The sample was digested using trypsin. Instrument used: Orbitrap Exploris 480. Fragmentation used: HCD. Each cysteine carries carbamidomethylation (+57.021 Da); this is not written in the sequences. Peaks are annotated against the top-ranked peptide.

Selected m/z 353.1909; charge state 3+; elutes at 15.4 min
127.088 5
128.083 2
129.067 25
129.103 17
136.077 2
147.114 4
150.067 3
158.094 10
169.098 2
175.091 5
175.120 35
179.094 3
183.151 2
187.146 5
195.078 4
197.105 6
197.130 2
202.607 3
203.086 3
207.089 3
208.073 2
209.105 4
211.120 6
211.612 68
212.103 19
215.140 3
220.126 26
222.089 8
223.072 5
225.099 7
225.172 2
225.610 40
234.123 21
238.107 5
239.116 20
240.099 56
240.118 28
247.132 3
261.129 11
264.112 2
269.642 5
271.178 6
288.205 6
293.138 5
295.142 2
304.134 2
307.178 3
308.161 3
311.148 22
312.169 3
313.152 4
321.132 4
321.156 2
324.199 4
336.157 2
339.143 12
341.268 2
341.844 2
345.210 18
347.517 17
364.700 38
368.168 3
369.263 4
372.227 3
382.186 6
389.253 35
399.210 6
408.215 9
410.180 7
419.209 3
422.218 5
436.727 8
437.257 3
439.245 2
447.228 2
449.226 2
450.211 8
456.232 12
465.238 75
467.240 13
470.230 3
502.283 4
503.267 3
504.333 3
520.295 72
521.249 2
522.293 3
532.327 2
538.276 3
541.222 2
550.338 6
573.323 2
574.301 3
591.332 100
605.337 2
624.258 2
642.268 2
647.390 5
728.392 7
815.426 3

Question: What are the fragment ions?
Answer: y1 +R (175.12), y2 +L (288.21), y3 +T (389.25), y4 +M (520.30), y5 +A (591.33), y6 +H (728.39), y6++ (364.70), y7 +S (815.43), y7++ (408.22), y8++ +G (436.73), y9++ +G (465.24), b5 (467.24), b5++ (234.12), b6 +A (538.28), b6++ (269.64), y1-NH3 (158.09), y2-NH3 (271.18), y3-NH3 (372.23), y4-H2O (502.28), y4-NH3 (503.27), y5-H2O (573.32), y5-NH3 (574.30), y7-H2O++ (399.21), y9-H2O++ (456.23), b2-NH3 (169.10), b4-H2O (312.17), b4-NH3 (313.15), b5-H2O (449.23), b5-NH3 (450.21), b5-NH3++ (225.61), b6-NH3 (521.25), b6-NH3++ (261.13), a5 (439.25), precursor-NH3+++ (347.52), int AM-CO (175.09), int TL-CO (187.15), int SH-CO (197.11), int TL-H2O (197.13), int AM (203.09), int SH-H2O (207.09), int HA (209.11), int TL (215.14), int SH (225.10), int AMT (304.13), int GGSH (339.14)

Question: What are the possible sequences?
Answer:
1) KGGSHAMTLR (99%)

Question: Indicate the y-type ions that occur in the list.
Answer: y1, y2, y3, y4, y5, y6, y7, y8 and y9.